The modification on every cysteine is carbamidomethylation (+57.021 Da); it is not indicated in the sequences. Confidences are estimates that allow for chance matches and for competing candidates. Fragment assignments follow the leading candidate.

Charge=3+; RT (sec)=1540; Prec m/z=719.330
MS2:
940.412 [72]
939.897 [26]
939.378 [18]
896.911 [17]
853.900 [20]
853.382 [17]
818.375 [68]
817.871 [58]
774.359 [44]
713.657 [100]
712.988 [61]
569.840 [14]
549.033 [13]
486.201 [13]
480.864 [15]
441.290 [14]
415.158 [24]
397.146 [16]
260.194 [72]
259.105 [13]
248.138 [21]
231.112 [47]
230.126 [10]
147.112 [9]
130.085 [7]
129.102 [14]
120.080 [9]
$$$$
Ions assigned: 147.112 y1 +K | 260.194 y2 +L | 774.359 y13^2 | 817.871 y14^2 +S | 853.382 y15^2 +A | 896.911 y16^2 +S | 940.412 y17^2 +S | 129.102 y1-H2O | 130.085 y1-NH3 | 259.105 b2-NH3 | 939.378 b17-H2O^2 | 939.897 b17-NH3^2 | 248.138 a2 | 712.988 precursor-H2O^3 | 120.080 immonium F | 818.375 y14^2 iso1
Sequences that fit:
  QFSSASSQQGQEEKEEDLK at M+1 [0.90]
Mods: none
Explained intensity: 65%
Source protein: Translation initiation factor eIF2B subunit gamma (EIF2B3, Q9NR50)
Organism: Homo sapiens

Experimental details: Sample species: Homo sapiens. Protein digestion was performed with trypsin. Note that fragmentation was by HCD.